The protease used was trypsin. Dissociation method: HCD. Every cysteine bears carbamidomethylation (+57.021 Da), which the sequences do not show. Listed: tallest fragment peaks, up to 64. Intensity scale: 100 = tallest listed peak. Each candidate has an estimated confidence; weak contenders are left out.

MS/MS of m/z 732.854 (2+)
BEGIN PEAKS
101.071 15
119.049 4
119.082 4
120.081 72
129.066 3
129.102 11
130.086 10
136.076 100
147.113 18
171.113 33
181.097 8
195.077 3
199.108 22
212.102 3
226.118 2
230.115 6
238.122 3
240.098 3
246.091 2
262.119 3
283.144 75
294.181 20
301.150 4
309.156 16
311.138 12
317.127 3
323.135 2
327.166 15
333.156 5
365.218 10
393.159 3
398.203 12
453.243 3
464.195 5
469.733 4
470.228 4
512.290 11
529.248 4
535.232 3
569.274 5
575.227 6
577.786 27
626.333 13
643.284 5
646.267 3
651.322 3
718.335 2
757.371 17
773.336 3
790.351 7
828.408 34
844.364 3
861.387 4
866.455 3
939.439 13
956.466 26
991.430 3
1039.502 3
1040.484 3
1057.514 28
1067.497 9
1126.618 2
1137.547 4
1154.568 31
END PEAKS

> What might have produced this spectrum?
- YFPTQAMNFAFK, secure

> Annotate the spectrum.
101.071 Q immonium | 120.081 F immonium | 129.102 y(1)-H2O | 130.086 y(1)-NH3 | 136.076 Y immonium | 147.113 y(1) | 171.113 PT-CO internal | 181.097 PT-H2O internal | 199.108 PT internal | 212.102 TQ-H2O internal | 230.115 TQ internal | 246.091 MN internal | 262.119 NF internal | 283.144 a(2) | 294.181 y(2) | 301.150 TQA internal | 309.156 PTQ-H2O internal | 311.138 b(2) | 317.127 AMN internal | 327.166 PTQ internal | 333.156 NFA internal | 365.218 y(3) | 393.159 MNF internal | 398.203 PTQA internal | 464.195 AMNF internal | 470.228 y(8)-NH3^2 | 512.290 y(4) | 529.248 PTQAM internal | 569.274 y(10)-NH3^2 | 577.786 y(10)^2 | 626.333 y(5) | 643.284 PTQAMN internal | 651.322 y(11)^2 | 757.371 y(6) | 828.408 y(7) | 939.439 y(8)-NH3 | 956.466 y(8) | 1039.502 y(9)-H2O | 1040.484 y(9)-NH3 | 1057.514 y(9) | 1137.547 y(10)-NH3 | 1154.568 y(10)

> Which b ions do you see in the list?
b2.

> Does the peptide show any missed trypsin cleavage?
No missed cleavages.

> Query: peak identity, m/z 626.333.
The signal at m/z 626.333 is annotated y(5): the last 5 residues (NFAFK), charge 1+.

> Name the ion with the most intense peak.
m/z 136.076 is Y immonium: the immonium ion of tyrosine.